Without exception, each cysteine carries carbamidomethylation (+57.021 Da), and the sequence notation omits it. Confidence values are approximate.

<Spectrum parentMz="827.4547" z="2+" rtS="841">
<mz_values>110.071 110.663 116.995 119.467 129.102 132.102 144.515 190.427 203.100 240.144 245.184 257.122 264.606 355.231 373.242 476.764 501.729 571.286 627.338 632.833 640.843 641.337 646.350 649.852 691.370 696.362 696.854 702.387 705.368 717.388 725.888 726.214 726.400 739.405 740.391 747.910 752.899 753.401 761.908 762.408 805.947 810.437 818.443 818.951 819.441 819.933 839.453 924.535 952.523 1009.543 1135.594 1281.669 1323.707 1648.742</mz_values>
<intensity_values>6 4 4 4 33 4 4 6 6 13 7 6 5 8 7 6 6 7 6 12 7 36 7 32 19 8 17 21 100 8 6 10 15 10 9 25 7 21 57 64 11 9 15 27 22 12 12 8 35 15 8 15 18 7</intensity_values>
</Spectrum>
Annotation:
132.102  y1+ +L
245.184  y2+ +L
373.242  y3+ +Q
1323.707  y12+
726.400  y13++ +K
203.100  b2+ +TT
702.387  b6+
839.453  b7+ +H
952.523  b8+ +L
476.764  b8++
1009.543  b9+ +G
1281.669  b12+ +GSQ
641.337  b12++
705.368  b13++ +Q
761.908  b14++ +L
355.231  y3-H2O+
627.338  y6-H2O+
717.388  y13-H2O++
1135.594  b11-H2O+
632.833  b12-NH3++
696.362  b13-H2O++
696.854  b13-NH3++
752.899  b14-H2O++
753.401  b14-NH3++
924.535  a8+
818.443  precursor-H2O++
818.951  precursor-NH3++
257.122  int QQ
110.071  imm. H
762.408  b14++ 13C
Suggested sequence: TTKSQRHLGGSQQLL [secure]
Modified residues: none
Molecular formula: C69H120N24O23
Calculated mass: 1652.8958 Da
Error: -0.6 ppm
Share of listed intensity explained: 68%
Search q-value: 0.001
Protein: Semenogelin-1 (SEMG1, P04279)
Taxon: Homo sapiens
Peptide ends: one end was not made by the enzyme
Stretches of unproven order: S4-R6, G10-Q12

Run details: Sample origin: Homo sapiens. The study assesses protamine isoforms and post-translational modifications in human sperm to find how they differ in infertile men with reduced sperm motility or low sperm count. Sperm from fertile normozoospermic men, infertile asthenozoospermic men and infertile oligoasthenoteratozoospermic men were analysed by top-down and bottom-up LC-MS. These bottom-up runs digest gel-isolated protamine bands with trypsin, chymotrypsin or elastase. Recorded for this sample: material: sperm; extract: acid-extracted protamines, gel bands of protamine 1 and 2. The proteins underwent chymotrypsin digestion. Instrument = Orbitrap Fusion Lumos.